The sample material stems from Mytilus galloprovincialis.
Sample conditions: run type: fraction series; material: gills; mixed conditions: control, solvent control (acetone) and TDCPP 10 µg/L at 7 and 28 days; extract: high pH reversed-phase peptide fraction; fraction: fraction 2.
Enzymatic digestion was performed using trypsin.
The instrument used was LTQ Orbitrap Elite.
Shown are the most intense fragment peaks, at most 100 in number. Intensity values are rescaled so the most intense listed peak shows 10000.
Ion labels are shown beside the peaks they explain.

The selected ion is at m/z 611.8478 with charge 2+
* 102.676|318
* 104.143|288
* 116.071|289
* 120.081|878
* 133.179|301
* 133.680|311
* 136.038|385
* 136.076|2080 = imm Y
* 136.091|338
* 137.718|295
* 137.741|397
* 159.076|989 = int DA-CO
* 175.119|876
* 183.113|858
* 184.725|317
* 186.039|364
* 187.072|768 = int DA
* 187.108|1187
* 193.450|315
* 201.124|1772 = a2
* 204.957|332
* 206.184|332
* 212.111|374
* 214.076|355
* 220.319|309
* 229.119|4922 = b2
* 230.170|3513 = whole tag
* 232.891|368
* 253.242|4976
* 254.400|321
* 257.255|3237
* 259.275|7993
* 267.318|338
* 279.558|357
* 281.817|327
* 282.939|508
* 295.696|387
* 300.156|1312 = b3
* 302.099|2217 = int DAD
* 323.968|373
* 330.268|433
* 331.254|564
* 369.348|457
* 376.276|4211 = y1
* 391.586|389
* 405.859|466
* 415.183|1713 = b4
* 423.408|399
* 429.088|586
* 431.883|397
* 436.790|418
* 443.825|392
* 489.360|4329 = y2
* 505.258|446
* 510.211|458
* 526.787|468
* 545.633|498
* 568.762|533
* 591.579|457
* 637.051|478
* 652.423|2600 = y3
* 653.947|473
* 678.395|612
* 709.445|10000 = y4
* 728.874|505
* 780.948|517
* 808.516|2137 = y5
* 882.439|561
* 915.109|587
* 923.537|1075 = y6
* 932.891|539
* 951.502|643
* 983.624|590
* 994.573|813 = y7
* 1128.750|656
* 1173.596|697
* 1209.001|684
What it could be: {"LDADVGYLK[+229.1629]": "confident, 99%"}
PTMs: a TMT 6/10/11-plex tag on K9 | Formula: C53[13C]4H92N11[15N]O17 | Monoisotopic mass: 1221.6808 Da | Mass error: +0.2 ppm | Share of listed intensity explained: 51% | Source protein: Link domain-containing protein (MGAL_10B058414, A0A8B6BRW7) | Location: 416-424 | Taxon: Mytilus galloprovincialis | Observed mass: 1221.681 Da | Order not fixed by the main ion series: L1-D2